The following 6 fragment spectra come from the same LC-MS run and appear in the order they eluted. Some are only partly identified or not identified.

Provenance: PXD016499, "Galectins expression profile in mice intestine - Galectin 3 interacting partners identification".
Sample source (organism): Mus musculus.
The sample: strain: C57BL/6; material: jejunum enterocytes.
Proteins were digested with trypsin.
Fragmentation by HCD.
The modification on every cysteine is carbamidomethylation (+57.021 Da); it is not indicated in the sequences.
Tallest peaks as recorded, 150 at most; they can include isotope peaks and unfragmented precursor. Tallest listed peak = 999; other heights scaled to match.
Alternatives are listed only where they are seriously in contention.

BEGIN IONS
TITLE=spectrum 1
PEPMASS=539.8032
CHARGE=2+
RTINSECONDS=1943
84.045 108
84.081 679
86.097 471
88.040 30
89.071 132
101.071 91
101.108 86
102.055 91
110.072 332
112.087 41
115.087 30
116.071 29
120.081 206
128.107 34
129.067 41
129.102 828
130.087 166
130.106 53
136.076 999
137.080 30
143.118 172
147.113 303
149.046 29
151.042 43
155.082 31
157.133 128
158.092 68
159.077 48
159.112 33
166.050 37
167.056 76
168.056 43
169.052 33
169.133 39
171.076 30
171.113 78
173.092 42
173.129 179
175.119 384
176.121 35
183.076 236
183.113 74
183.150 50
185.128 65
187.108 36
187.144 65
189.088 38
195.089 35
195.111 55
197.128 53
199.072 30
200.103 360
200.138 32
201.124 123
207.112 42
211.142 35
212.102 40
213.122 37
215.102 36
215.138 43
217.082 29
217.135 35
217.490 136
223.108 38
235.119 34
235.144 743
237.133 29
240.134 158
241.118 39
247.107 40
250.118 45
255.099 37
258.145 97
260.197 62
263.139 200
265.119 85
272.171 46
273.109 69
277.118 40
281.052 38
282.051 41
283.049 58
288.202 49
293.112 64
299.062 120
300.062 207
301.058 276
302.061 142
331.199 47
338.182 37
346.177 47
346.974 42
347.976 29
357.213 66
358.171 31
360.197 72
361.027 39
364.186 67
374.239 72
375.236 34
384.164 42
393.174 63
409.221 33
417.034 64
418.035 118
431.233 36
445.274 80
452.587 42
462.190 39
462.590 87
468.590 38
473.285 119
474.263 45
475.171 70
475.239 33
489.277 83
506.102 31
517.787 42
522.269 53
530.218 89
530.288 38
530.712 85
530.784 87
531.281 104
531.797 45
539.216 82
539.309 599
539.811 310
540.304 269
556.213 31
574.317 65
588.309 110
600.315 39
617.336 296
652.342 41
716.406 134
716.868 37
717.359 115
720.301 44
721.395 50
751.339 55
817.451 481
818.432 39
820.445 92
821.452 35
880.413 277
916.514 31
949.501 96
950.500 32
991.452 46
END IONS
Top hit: KEVFEANLK at M+1 - very strong, 98%
Modified residues: none | Backbone bonds with an ion: 8 of 8 | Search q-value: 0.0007 | Stretches of unproven order: none
Assignments: 147.113 y1, 260.197 y2, 374.239 y3, 445.274 y4, 574.317 y5, 721.395 y6, 820.445 y7, 949.501 y8, 258.145 b2, 357.213 b3, 129.102 y1-H2O, 130.087 y1-NH3, 240.134 b2-H2O, 241.118 b2-NH3, 101.108 a1, 530.288 parent-H2O^2, 530.784 parent-NH3^2, 84.045 imm(E-H2O), 84.081 imm(K-NH3), 86.097 imm(L/I), 102.055 imm(E), 120.081 imm(F), 130.106 y1-H2O iso1, 531.281 parent-NH3^2 iso1, 821.452 y7 iso1, 950.500 y8 iso1

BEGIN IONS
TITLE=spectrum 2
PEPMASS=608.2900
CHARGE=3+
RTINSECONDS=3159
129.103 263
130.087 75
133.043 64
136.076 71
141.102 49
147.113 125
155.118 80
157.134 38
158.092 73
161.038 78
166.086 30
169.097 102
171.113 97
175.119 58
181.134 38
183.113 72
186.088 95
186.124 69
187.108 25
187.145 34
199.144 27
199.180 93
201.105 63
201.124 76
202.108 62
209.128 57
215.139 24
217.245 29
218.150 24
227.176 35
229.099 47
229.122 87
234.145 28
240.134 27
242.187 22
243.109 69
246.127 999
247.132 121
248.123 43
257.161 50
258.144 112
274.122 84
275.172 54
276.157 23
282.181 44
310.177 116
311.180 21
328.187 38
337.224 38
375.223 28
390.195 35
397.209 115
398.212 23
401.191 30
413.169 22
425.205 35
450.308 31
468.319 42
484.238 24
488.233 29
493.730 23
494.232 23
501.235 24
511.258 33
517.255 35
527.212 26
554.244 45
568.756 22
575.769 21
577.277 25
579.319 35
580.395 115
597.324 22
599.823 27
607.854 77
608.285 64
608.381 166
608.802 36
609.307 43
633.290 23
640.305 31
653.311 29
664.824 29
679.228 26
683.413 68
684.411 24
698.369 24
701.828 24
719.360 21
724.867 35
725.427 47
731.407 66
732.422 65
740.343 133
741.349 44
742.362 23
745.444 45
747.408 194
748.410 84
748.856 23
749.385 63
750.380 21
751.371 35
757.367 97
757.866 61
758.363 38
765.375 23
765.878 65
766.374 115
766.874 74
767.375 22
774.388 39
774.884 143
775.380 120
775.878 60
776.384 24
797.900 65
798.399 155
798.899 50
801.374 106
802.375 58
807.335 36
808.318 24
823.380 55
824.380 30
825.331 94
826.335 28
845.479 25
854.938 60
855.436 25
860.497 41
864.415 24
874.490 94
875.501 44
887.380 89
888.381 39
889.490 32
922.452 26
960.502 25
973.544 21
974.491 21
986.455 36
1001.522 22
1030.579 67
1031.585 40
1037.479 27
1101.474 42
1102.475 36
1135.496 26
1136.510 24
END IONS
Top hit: CIPALDSLKPANEDQK and an aluminium ion in place of three protons (+23.958 Da), position not fixed by the fragments - weak, 40%
Assignments: 147.113 y1, 275.172 y2, 390.195 y3, 825.331 y7, 413.169 y7^2, 577.277 y10^2, 517.255 y14^3, 274.122 b2, 757.367 b7, 129.103 y1-H2O, 130.087 y1-NH3, 257.161 y2-H2O, 258.144 y2-NH3, 807.335 y7-H2O, 808.318 y7-NH3, 568.756 y10-NH3^2, 766.374 y14-H2O^2, 133.043 a1, 246.127 a2, 282.181 internal IPA, 397.209 internal PALD, 484.238 internal PALDS, 597.324 internal PALDSL, 679.228 internal PANE(al)DQ, 247.132 a2 iso1, 398.212 internal PALD iso1, 766.874 y14-H2O^2 iso1, 767.375 y14-H2O^2 iso2, 826.335 y7 iso1

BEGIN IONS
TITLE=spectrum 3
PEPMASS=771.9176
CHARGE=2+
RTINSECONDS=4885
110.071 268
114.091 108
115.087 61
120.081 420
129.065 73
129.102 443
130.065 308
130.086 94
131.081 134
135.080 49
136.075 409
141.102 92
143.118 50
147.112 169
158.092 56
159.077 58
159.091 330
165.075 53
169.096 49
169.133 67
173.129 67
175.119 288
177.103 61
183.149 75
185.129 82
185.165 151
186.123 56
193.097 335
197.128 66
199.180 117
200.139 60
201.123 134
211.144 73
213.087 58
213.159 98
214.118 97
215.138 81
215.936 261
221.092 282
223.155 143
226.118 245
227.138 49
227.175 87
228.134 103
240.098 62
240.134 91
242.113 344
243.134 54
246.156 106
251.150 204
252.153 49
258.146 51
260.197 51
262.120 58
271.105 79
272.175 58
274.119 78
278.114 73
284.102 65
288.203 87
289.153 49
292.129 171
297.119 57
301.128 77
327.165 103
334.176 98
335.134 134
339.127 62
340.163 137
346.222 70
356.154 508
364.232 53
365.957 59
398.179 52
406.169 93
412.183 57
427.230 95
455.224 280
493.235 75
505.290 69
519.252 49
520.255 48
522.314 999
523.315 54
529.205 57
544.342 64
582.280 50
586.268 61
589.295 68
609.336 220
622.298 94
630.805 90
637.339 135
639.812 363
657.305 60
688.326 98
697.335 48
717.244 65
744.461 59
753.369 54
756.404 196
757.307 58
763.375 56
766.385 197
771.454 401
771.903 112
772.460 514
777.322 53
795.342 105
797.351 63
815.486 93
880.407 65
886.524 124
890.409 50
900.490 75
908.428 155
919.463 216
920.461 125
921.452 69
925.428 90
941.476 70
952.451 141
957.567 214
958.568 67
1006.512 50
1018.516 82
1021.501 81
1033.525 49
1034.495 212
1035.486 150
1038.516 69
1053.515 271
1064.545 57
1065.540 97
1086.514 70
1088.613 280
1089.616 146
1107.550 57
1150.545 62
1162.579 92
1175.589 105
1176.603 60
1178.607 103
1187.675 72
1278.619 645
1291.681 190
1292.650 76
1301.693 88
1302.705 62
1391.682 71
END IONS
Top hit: (+26)-SQNVMAAASIANIVK - strong, 85%
Modified residues: an acetaldehyde adduct on the N-terminus | Mass error: -1.9 ppm | Backbone bonds with an ion: 9 of 14 | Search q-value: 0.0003 | Stretches of unproven order: S1-Q2, S9-I10, A11-V14
Assignments: 147.112 y1, 544.342 y5, 744.461 y7, 815.486 y8, 886.524 y9, 957.567 y10, 1088.613 y11, 1187.675 y12, 1301.693 y13, 242.113 b2, 356.154 b3, 455.224 b4, 586.268 b5, 657.305 b6, 129.102 y1-H2O, 130.086 y1-NH3, 339.127 b3-NH3, 1053.515 b11-NH3, 214.118 a2, 427.230 a4, 958.568 y10 iso1, 1089.616 y11 iso1, 1302.705 y13 iso1

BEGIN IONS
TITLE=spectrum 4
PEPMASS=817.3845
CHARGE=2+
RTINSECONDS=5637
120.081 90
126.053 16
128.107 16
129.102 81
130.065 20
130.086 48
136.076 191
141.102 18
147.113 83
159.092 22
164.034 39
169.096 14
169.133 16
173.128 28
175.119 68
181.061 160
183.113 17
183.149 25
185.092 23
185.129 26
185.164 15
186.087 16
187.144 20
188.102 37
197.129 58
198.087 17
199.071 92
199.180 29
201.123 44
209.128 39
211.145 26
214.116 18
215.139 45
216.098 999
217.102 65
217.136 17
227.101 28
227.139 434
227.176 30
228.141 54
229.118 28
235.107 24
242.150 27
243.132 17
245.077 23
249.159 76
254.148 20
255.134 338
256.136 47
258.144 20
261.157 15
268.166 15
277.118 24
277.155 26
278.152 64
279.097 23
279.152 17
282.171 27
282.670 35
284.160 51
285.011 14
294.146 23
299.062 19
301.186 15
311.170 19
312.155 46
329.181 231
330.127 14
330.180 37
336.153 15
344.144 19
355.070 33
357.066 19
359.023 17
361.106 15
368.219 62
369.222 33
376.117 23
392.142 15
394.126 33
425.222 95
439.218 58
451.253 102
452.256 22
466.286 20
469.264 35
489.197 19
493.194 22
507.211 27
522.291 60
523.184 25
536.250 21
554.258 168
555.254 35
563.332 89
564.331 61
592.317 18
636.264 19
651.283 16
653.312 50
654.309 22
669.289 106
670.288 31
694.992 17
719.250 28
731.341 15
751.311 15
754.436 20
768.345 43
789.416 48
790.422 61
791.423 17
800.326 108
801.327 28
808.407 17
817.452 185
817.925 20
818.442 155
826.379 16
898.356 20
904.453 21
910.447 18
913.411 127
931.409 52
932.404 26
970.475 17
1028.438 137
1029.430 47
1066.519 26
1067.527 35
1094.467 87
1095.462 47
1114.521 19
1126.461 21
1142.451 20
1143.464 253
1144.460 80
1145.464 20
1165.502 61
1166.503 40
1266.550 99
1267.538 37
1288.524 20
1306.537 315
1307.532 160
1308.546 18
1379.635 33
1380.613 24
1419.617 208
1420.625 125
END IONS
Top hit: (+26)-DLLTAYYDVDYEK - moderate, 80%
Assignments: 147.113 y1, 439.218 y3, 653.312 y5, 768.345 y6, 931.409 y7, 1094.467 y8, 1165.502 y9, 1266.550 y10, 1379.635 y11, 255.134 b2, 368.219 b3, 469.264 b4, 129.102 y1-H2O, 130.086 y1-NH3, 258.144 y2-H2O, 751.311 y6-NH3, 451.253 b4-H2O, 522.291 b5-H2O, 227.139 a2, 330.127 internal DVD, 336.153 internal TAY, 493.194 internal YDVD, 507.211 internal VDYE, 136.076 imm(Y), 228.141 a2 iso1, 256.136 b2 iso1, 369.222 b3 iso1, 452.256 b4-H2O iso1, 654.309 y5 iso1, 932.404 y7 iso1, 1095.462 y8 iso1, 1166.503 y9 iso1

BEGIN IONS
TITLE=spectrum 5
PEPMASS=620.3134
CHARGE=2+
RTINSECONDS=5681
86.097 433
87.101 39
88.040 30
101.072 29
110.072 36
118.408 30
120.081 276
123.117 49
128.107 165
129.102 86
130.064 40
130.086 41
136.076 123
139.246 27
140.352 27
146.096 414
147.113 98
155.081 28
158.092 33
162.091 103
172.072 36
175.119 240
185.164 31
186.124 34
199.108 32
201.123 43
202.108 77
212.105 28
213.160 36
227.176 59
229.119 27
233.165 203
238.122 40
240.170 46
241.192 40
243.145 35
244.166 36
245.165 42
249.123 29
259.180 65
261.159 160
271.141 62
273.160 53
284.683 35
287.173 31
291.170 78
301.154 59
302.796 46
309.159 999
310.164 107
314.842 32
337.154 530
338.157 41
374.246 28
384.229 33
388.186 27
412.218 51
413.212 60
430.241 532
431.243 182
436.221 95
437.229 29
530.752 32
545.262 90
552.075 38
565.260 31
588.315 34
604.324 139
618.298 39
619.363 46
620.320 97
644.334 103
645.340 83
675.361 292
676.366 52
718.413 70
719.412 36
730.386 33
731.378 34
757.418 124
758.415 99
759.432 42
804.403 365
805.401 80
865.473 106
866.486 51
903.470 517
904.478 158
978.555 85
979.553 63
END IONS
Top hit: (+26)-YFVEAGAMAVR - moderate, 80%
Assignments: 175.119 y1, 604.324 y6, 675.361 y7, 804.403 y8, 903.470 y9, 337.154 b2, 436.221 b3, 565.260 b4, 158.092 y1-NH3, 162.091 a1, 309.159 a2, 201.123 internal VE-CO, 229.119 internal VE, 120.081 imm(F), 136.076 imm(Y), 310.164 a2 iso1, 338.157 b2 iso1, 437.229 b3 iso1, 676.366 y7 iso1, 805.401 y8 iso1, 904.478 y9 iso1

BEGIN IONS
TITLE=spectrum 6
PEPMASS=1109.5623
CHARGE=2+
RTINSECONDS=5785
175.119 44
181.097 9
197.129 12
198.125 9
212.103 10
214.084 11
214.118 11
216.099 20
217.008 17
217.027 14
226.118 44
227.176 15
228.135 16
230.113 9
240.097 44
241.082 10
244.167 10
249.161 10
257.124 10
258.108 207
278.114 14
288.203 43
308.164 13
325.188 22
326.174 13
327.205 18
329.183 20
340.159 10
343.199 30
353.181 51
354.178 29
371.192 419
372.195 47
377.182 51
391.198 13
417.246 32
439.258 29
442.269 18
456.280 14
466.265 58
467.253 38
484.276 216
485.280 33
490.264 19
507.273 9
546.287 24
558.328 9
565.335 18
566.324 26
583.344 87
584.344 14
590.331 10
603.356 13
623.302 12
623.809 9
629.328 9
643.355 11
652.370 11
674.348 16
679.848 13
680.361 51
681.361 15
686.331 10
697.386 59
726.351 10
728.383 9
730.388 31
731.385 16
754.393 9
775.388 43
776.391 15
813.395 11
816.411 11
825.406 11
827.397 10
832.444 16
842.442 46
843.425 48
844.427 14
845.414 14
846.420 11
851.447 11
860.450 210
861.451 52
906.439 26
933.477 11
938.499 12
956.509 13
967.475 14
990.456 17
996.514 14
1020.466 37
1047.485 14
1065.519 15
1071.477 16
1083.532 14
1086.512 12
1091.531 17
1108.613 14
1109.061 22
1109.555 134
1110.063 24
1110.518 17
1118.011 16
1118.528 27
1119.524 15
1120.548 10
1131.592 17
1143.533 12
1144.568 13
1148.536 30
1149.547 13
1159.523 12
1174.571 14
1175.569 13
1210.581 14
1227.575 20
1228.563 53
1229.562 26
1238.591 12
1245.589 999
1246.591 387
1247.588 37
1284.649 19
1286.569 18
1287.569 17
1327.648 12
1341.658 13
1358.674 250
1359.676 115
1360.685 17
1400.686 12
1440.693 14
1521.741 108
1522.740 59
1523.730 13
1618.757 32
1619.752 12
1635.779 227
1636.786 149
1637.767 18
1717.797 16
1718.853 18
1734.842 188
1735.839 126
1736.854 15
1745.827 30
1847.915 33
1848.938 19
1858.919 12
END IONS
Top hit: (ac)-TNLIVNYLPQNMTQEELR - weak, 60%
Assignments: 175.119 y1, 288.203 y2, 417.246 y3, 546.287 y4, 674.348 y5, 775.388 y6, 906.439 y7, 1020.466 y8, 1148.536 y9, 1245.589 y10, 623.302 y10^2, 1358.674 y11, 1521.741 y12, 1635.779 y13, 1734.842 y14, 1847.915 y15, 258.108 b2, 371.192 b3, 484.276 b4, 583.344 b5, 697.386 b6, 860.450 b7, 1227.575 y10-H2O, 1228.563 y10-NH3, 1341.658 y11-NH3, 1618.757 y13-NH3, 240.097 b2-H2O, 241.082 b2-NH3, 353.181 b3-H2O, 466.265 b4-H2O, 467.253 b4-NH3, 565.335 b5-H2O, 566.324 b5-NH3, 680.361 b6-NH3, 842.442 b7-H2O, 843.425 b7-NH3, 956.509 b8-NH3, 230.113 a2, 343.199 a3, 456.280 a4, 1109.555 parent^2, 198.125 internal PQ-CO, 214.118 internal VN, 226.118 internal PQ, 227.176 internal LI, 228.135 internal NL, 278.114 internal NY, 327.205 internal IVN, 340.159 internal PQN, 377.182 internal VNY, 391.198 internal NYL, 490.264 internal IVNY, 372.195 b3 iso1, 485.280 b4 iso1, 584.344 b5 iso1, 623.809 y10^2 iso1, 681.361 b6-NH3 iso1, 776.391 y6 iso1, 844.427 b7-NH3 iso1, 861.451 b7 iso1, 1110.063 parent^2 iso1, 1149.547 y9 iso1, 1229.562 y10-NH3 iso1, 1246.591 y10 iso1, 1247.588 y10 iso2, 1359.676 y11 iso1, 1360.685 y11 iso2, 1522.740 y12 iso1, 1523.730 y12 iso2, 1619.752 y13-NH3 iso1, 1636.786 y13 iso1, 1735.839 y14 iso1, 1736.854 y14 iso2